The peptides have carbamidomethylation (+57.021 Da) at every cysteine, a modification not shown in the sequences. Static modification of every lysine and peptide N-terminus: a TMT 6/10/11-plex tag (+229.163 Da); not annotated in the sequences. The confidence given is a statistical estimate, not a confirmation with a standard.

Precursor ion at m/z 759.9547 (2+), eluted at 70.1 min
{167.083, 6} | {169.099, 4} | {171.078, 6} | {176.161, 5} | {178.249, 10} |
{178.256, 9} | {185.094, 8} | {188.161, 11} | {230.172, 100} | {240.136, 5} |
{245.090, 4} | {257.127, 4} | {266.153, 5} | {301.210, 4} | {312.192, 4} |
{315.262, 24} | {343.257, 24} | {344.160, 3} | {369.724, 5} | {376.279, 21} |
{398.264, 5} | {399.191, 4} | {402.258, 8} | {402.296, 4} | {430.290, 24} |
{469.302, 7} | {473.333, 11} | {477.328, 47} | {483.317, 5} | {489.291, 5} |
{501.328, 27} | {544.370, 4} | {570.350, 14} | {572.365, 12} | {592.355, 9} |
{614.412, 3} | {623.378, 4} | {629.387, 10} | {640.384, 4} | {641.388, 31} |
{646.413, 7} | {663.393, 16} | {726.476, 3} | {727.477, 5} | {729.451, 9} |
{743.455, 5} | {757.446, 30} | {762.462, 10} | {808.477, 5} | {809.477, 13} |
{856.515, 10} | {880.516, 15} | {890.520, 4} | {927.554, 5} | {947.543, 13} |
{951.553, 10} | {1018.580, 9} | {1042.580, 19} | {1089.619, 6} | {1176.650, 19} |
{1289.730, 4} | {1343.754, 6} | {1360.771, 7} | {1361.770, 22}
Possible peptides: {"ISAAGQVADTK": "99%"}
Calculated monoisotopic mass: 1517.8819 Da
Mass error: +8.5 ppm
Bond coverage: 10 of 10
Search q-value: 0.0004
Precursor neutral mass: 1517.895 Da
Matched peaks: 230.172 is cleaved tag, 257.127 is int AGQ, 315.262 is a1, 343.257 is b1, 376.279 is y1, 402.296 is a2, 430.290 is b2, 473.333 is a3, 477.328 is y2, 483.317 is b3-H2O, 501.328 is b3, 544.370 is a4, 572.365 is b4, 592.355 is y3, 629.387 is b5, 663.393 is y4, 729.451 is a6, 757.446 is b6, 762.462 is y5, 856.515 is b7, 890.520 is y6, 927.554 is b8, 947.543 is y7, 1018.580 is y8, 1042.580 is b9, 1089.619 is y9, 1176.650 is y10

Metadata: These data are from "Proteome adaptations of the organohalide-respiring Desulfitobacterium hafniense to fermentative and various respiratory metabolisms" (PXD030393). Species sampled: Desulfitobacterium hafniense DCB-2. Sample details: strain: DCB-2; material: cells; extract: OFF-Gel peptide fraction; fraction: 06. Protease used: trypsin. Run on Orbitrap Fusion Lumos, fragmented with HCD.